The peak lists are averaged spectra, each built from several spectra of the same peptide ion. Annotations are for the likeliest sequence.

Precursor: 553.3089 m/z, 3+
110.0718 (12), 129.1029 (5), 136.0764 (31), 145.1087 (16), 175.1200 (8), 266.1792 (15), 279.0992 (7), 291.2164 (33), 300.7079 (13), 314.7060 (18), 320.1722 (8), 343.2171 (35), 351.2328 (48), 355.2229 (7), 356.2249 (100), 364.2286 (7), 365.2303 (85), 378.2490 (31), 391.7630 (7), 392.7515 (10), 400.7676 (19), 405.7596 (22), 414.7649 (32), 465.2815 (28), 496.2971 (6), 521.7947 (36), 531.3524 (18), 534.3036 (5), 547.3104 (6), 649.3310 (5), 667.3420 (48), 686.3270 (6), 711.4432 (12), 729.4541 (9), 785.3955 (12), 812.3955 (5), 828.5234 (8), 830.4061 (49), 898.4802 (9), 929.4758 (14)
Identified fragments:
356.2249: b4-H2O^2
365.2303: b4^2
830.4061: y6
667.3420: y5
291.2164: y1
414.7649: b5^2
136.0764: imm Y
378.2490: y2
465.2815: y3
405.7596: b5-H2O^2
531.3524: b2
314.7060: b3^2
145.1087: whole tag
266.1792: b2^2
929.4758: y7
711.4432: b4-H2O
729.4541: b4
828.5234: b5
279.0992: internal-YD
496.2971: b6^2
547.3104: precursor-H2O^3
534.3036: y4-H2O
649.3310: y5-H2O
812.3955: y6-H2O
Best candidate: [+144.1021]-K[+144.1021]NPTVYDSSSK[+144.1021] - almost certain, 99%
Molecular formula: C64[13C]9H120N17[15N]3O23; Theoretical neutral mass: 1656.9048 Da; Intensity explained: 71%; Order taken from the database: K1-N2, D7-S8

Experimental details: Sample species: Plasmodium falciparum. Fragmentation method: HCD.